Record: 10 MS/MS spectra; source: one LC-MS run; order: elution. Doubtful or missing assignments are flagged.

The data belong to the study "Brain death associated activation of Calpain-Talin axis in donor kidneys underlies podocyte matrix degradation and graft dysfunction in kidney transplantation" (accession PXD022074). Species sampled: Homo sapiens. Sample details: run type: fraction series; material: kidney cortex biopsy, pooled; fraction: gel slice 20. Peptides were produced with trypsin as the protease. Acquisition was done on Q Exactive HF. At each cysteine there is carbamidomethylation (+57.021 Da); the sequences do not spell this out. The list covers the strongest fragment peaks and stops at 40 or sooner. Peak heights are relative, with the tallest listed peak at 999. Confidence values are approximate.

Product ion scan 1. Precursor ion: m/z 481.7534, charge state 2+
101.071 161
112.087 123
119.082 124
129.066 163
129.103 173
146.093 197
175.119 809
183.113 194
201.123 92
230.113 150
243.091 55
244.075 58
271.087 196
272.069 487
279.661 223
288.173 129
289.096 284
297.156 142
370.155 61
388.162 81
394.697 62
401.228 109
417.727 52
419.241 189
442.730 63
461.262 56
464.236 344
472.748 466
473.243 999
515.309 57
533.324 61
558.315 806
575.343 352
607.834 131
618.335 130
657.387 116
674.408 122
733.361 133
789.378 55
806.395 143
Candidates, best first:
1. QCVPFRR (confidence 0.95)
Theoretical neutral mass: 961.4916 Da
Backbone bonds with an ion: 4 of 6
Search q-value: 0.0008
Source protein: Large ribosomal subunit protein uL22 (RPL17, P18621)
Species: Homo sapiens
Fragment annotation:
- 175.119: y1 +R
- 575.343: y4 +PFR
- 288.173: y4²⁺
- 674.408: y5 +V
- 417.727: y6²⁺ +C
- 289.096: b2 +QC
- 388.162: b3 +V
- 394.697: b6²⁺ +PFR
- 461.262: y3-NH3
- 558.315: y4-NH3
- 279.661: y4-NH3²⁺
- 657.387: y5-NH3
- 271.087: b2-H2O
- 272.069: b2-NH3
- 370.155: b3-H2O
- 101.071: a1
- 472.748: precursor-H2O²⁺
- 473.243: precursor-NH3²⁺
- 401.228: internal PFR
- 112.087: R-NH3 immonium

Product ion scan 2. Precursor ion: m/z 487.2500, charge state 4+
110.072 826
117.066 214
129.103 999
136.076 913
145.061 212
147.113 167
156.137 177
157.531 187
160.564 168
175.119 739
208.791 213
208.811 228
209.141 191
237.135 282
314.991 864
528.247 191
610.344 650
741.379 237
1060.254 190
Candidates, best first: unidentified

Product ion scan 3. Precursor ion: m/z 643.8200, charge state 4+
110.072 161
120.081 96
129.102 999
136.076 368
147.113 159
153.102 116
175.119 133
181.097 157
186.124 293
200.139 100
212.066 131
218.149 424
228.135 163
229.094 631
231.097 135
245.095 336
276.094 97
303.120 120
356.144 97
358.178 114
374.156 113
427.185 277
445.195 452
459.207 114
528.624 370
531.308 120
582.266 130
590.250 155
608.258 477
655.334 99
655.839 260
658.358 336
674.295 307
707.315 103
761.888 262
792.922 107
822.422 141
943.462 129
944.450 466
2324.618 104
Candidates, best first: none found

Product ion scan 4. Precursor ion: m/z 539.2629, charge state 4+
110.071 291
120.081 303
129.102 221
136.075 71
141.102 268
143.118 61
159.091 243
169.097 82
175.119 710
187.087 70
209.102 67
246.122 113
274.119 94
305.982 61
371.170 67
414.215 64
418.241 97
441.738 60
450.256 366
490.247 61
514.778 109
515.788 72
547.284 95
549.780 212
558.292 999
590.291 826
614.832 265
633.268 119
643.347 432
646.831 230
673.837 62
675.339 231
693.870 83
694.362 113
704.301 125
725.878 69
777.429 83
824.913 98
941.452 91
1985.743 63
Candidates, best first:
1. APSWFDTGLSEM[+15.9949]RLEKDR (confidence 0.90)
Theoretical neutral mass: 2153.0212 Da
Backbone bonds with an ion: 8 of 17
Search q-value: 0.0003
Source protein: Alpha-crystallin B chain (CRYAB, P02511)
Species: Homo sapiens
Fragment annotation:
- 175.119: y1 +R
- 418.241: y3 +KD
- 547.284: y4 +E
- 590.291: y9²⁺
- 646.831: y10²⁺ +L
- 675.339: y11²⁺ +G
- 725.878: y12²⁺ +T
- 169.097: b2 +AP
- 704.301: b6
- 643.347: y5-NH3
- 558.292: y9-CH4SO²⁺
- 614.832: y10-CH4SO²⁺
- 693.870: y12-CH4SO²⁺
- 941.452: y15-NH3²⁺
- 141.102: a2
- 246.122: internal SW-CO
- 274.119: internal SW
- 371.170: internal PSW
- 633.268: internal PSWFD
- 120.081: F immonium
- 159.091: W immonium

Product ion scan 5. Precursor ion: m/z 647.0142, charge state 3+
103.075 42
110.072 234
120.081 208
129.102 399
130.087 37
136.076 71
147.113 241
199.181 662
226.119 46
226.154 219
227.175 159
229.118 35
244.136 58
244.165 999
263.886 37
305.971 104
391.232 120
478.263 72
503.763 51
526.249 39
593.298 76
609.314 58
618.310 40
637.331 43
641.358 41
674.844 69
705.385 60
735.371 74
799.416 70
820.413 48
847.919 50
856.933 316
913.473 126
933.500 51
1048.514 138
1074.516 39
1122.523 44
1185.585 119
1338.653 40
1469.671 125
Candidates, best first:
1. IIDKNGIHDLDNISFPK (confidence 0.99)
Theoretical neutral mass: 1938.0211 Da
Backbone bonds with an ion: 15 of 16
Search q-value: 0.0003
Source protein: Proteasome subunit beta type-2 (PSMB2, P49721)
Species: Homo sapiens
Fragment annotation:
- 147.113: y1 +K
- 244.165: y2 +P
- 391.232: y3 +F
- 478.263: y4 +S
- 705.385: y6 +NI
- 820.413: y7 +D
- 933.500: y8 +L
- 1048.514: y9 +D
- 1185.585: y10 +H
- 593.298: y10²⁺
- 735.371: y13²⁺ +NGI
- 799.416: y14²⁺ +K
- 856.933: y15²⁺ +D
- 913.473: y16²⁺ +I
- 227.175: b2 +II
- 641.358: b6
- 503.763: b9²⁺ +IHD
- 674.844: b12²⁺ +LDN
- 129.102: y1-H2O
- 130.087: y1-NH3
- 226.154: y2-H2O
- 1338.653: y12-NH3
- 847.919: y15-H2O²⁺
- 609.314: b11-NH3²⁺
- 199.181: a2
- 229.118: internal ID
- 110.072: H immonium
- 120.081: F immonium

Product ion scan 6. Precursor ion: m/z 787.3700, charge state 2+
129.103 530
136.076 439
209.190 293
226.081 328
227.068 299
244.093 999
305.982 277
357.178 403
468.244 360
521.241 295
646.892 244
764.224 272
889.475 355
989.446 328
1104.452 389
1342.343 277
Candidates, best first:
1. QDILDDSGYVSAYK (confidence 0.90)
Theoretical neutral mass: 1572.7308 Da
Backbone bonds with an ion: 4 of 13
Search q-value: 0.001
Source protein: Tubulin polymerization-promoting protein family member 3 (TPPP3, Q9BW30)
Species: Homo sapiens
Fragment annotation:
- 468.244: y4
- 989.446: y9
- 244.093: b2 +QD
- 357.178: b3 +I
- 129.103: y1-H2O
- 226.081: b2-H2O
- 227.068: b2-NH3
- 136.076: Y immonium

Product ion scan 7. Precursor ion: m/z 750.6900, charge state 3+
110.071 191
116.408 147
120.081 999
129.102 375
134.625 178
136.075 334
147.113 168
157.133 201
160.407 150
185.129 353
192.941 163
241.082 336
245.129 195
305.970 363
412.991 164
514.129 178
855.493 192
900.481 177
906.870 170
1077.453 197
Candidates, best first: no peptide assigned

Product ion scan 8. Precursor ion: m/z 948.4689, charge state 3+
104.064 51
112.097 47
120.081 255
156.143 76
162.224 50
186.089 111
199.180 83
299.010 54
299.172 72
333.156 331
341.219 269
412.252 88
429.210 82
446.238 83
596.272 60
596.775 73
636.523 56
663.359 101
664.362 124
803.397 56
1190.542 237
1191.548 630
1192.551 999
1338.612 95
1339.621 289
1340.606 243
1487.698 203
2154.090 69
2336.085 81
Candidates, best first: no peptide assigned

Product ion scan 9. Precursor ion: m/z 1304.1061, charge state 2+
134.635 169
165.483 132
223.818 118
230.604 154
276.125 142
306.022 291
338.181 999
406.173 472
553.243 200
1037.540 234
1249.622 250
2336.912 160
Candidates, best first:
1. NYQFFIGENMNPDGMVALLDYR (confidence 0.60)
2. another sequence or form (confidence 0.40)
Fragment annotation:
- 338.181: y2 +YR
- 1037.540: y9
- 1249.622: y11 +PD
- 406.173: b3 +NYQ
- 553.243: b4 +F

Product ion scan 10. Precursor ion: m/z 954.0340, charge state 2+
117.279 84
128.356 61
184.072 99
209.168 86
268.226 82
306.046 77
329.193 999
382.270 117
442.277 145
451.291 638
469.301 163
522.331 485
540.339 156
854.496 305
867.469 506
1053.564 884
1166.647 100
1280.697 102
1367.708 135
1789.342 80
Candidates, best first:
1. ELLLQEKEKLYMELK (confidence 0.35)
2. another sequence or form (confidence 0.65)
Fragment annotation:
- 1053.564: y8
- 469.301: b4
- 854.496: b7 +QEK
- 451.291: b4-H2O